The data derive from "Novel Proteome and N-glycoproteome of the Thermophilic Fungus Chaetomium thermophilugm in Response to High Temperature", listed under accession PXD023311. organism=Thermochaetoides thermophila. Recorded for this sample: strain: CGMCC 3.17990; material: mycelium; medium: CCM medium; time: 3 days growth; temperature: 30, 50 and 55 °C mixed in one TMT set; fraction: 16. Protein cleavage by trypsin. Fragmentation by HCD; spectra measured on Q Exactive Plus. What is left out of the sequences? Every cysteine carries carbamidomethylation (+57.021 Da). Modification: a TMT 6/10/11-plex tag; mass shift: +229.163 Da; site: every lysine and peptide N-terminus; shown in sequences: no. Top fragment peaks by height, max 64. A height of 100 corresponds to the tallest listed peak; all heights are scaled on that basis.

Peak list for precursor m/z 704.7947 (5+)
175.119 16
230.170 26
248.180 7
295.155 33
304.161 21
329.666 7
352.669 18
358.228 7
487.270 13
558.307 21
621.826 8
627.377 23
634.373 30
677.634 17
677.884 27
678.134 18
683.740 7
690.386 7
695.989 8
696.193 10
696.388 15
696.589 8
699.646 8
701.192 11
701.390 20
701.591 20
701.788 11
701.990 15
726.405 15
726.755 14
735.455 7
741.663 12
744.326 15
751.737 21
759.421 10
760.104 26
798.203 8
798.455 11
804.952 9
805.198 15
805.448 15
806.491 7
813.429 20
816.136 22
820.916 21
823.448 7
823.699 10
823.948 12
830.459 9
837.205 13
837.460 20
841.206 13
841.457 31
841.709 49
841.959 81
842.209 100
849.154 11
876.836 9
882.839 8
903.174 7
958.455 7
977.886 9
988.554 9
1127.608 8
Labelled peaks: [(295.155, "y4^2"), (634.373, "b8^2"), (760.104, "b16^3"), (230.170, "intact tag"), (627.377, "b12^3"), (816.136, "b18^3"), (558.307, "b3"), (304.161, "y2"), (820.916, "y15^2"), (751.737, "y19^3"), (701.390, "prec-17^5"), (813.429, "b6"), (701.591, "prec-17^5 isotope"), (352.669, "y5^2"), (175.119, "y1"), (744.326, "y6-17"), (701.990, "prec-17^5 3rd isotope"), (487.270, "b2"), (849.154, "b19^3"), (701.192, "prec-18^5"), (701.788, "prec-17^5 2nd isotope"), (977.886, "b23^3"), (882.839, "b20^3"), (621.826, "y11^2"), (358.228, "b1"), (958.455, "y8-17"), (903.174, "y21^3")]
Candidates:
- QEAPASPKPASKPAETPAVTLGN(+0.98)REER 95%
Molecular formula: C144[13C]12H258N39[15N]3O49
Calculated monoisotopic mass: 3518.9301 Da
Backbone bonds with an ion: 14 of 26
Neutral mass: 3518.937 Da
Order not fixed by the main ion series: P4-S6, P7-K8, P9-K12, P13-T16, P17-A18, L21-G22, R24-E25